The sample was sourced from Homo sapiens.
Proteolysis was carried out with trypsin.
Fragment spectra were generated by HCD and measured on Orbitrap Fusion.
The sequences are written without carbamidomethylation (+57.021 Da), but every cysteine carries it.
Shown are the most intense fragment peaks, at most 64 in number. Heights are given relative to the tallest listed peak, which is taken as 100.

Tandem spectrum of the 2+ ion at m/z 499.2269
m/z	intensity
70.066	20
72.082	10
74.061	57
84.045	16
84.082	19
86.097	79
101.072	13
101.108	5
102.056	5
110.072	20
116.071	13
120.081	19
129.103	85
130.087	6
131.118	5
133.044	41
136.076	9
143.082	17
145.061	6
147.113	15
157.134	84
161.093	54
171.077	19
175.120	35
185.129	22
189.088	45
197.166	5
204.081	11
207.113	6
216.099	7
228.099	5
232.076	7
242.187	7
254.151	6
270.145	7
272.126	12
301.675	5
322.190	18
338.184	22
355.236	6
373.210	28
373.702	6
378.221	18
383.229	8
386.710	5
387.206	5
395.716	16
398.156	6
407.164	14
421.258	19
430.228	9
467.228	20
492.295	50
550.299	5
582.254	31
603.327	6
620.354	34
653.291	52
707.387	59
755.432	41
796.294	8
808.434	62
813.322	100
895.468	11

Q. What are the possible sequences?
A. ALCADEYR (confident, 99%)

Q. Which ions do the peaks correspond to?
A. 84.045 = imm E-H2O; 86.097 = imm L/I; 102.056 = imm E; 133.044 = imm C(cam); 136.076 = imm Y; 157.134 = a2; 175.120 = y1; 185.129 = b2; 338.184 = y2; 398.156 = y6-H2O++; 407.164 = y6++; 467.228 = y3; 582.254 = y4; 653.291 = y5; 796.294 = y6-NH3; 813.322 = y6
Further peaks fit a co-eluting peptide: TSTSQAVFR, charge 2, m/z 498.76; its peaks: 189.088 = b2; 322.190 = y2; 421.258 = y3; 492.295 = y4; 620.354 = y5; 707.387 = y6; 808.434 = y7; 895.468 = y8